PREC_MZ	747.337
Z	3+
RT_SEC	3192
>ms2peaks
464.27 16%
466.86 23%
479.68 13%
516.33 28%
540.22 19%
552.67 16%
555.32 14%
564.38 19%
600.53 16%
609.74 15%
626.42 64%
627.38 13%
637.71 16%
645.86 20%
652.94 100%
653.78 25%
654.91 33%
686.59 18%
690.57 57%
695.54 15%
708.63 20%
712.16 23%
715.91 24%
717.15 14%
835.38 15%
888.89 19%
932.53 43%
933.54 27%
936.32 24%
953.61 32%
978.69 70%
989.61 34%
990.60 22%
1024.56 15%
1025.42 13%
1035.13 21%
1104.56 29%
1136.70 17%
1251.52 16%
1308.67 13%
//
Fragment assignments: -
Peptide candidates: unidentified

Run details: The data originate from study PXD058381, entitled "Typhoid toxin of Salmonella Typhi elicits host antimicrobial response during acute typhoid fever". Sample origin: Homo sapiens. Plasma proteomics of human participants challenged with wild-type toxigenic or toxin-negative Salmonella Typhi, compared with uninfected baseline samples. The study asks which host proteins are released in response to typhoid toxin during bacteraemia. Experimental condition: material: blood plasma, immunodepleted of 14 abundant proteins. The digesting enzyme was trypsin. Instrument and fragmentation method: LTQ Orbitrap Elite, CID. Expect fragment mass errors of up to 0.5 m/z.